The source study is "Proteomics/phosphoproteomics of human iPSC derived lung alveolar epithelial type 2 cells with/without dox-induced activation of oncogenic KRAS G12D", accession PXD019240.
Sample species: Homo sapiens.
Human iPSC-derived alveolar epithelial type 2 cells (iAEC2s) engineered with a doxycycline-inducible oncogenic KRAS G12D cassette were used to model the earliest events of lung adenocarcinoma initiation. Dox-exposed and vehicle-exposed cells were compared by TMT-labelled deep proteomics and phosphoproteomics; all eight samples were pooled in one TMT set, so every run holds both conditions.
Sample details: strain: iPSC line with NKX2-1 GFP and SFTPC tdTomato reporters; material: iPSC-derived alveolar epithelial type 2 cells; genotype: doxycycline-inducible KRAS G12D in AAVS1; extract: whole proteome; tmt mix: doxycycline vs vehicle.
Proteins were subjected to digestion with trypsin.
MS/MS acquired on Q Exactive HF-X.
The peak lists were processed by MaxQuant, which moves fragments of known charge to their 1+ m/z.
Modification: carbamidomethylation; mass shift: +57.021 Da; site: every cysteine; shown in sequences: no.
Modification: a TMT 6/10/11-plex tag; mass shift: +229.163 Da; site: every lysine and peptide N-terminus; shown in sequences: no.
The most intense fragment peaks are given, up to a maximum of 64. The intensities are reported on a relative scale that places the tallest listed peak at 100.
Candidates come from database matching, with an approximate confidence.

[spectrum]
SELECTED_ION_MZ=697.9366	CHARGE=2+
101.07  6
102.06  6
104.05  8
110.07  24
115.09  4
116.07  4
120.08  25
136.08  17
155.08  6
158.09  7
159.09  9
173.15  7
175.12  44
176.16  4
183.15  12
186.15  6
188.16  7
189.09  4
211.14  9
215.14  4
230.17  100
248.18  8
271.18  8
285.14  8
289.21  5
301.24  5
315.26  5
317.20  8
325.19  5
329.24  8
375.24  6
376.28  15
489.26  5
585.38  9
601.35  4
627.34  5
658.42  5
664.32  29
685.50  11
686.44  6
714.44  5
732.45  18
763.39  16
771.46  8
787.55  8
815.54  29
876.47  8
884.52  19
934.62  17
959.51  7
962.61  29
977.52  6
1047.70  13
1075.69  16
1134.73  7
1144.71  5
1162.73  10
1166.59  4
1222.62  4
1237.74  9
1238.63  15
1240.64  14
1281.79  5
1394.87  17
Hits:
1. VKEFLSTL	0.95
Modifications: only the fixed ones
Formula: C60[13C]8H113N11[15N]2O17
Matched intensity: 39%
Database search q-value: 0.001
Order not shown by the fragments: K2-E3, T7-L8
Matched peaks:
329.24	b(1)
815.54	b(3)
962.61	b(4)
1075.69	b(5)
1162.73	b(6)
215.14	y(2)-H2O
1144.71	b(6)-H2O
301.24	a(1)
787.55	a(3)
934.62	a(4)
1047.70	a(5)
1134.73	a(6)
1394.87	precursor
102.06	immonium E
120.08	immonium F
230.17	tag ion